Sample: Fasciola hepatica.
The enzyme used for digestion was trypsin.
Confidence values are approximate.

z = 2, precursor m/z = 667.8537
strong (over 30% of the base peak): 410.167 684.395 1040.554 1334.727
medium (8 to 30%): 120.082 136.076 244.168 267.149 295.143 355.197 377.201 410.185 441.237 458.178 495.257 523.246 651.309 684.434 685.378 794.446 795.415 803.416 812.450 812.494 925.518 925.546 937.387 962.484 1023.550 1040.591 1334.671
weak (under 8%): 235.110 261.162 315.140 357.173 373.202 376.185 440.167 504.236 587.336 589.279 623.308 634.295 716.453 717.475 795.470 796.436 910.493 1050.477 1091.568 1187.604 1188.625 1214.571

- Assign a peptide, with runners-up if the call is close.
  FFDLQPTLEPK
Certainty: 99%

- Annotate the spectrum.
  immonium F at 120.082 | y2 at 244.168 | a2 at 267.149 | b2 at 295.143 | y3-H2O at 355.197 | int(DLQ) at 357.173 | y3 at 373.202 | int(FDL) at 376.185 | b3 at 410.167 | a4 at 495.257 | b4 at 523.246 | y5 at 587.336 | b5-NH3 at 634.295 | b5 at 651.309 | y6 at 684.395 | y7-H2O at 794.446 | y7-NH3 at 795.415 | y7 at 812.450 | y8 at 925.546 | b8 at 962.484 | y9-NH3 at 1023.550 | y9 at 1040.554 | y10 at 1187.604

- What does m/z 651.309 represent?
  m/z 651.309: b5, the first 5 residues (FFDLQ), charge 1+.

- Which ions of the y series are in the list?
  y2, y3, y5, y6, y7, y8, y9 and y10.

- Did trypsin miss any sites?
  Zero.

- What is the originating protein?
  Arp2/3 complex 34 kDa subunit (D915_006617, A0A4E0R8U5), residues 130 to 140.